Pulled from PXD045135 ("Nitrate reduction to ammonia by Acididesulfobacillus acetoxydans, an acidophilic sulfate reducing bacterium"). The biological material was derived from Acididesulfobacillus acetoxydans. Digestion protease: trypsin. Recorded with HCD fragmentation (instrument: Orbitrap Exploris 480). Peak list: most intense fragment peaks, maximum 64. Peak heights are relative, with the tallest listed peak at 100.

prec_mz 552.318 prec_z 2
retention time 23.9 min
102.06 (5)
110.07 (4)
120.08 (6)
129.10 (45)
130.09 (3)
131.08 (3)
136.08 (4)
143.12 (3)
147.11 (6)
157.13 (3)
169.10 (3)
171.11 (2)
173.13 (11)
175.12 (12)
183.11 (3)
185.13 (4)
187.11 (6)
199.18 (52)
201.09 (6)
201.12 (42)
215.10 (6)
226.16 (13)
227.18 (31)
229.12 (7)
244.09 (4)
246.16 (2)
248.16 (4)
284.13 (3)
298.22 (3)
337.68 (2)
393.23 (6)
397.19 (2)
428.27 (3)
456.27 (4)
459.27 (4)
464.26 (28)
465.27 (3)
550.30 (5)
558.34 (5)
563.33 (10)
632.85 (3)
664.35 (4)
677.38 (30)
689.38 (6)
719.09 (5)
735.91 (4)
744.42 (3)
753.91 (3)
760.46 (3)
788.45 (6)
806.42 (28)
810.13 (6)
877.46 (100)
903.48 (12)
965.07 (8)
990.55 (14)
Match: LLAENVAFAR (99%)
Elemental formula: C50H82N14O14
Calculated monoisotopic mass: 1102.6135 Da
Intensity explained: 58%
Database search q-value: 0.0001
Protein: 5-methylthioadenosine/S-adenosylhomocysteine deaminase (DEACI_1358, A0A8S0X4R7)
Species: Acididesulfobacillus acetoxydans
Stretches of unproven order: none
Fragment assignments: {"E immonium": 102.06, "F immonium": 120.08, "VA-CO internal": 143.12, "LA-CO internal": 157.13, "VA internal": 171.11, "y1": 175.12, "LA internal": 185.13, "a2": 199.18, "AE internal": 201.09, "b2": 227.18, "EN internal": 244.09, "y2": 246.16, "b3": 298.22, "y3": 393.23, "y4": 464.26, "y5": 563.33, "y6": 677.38, "y7": 806.42, "y8": 877.46, "y9": 990.55}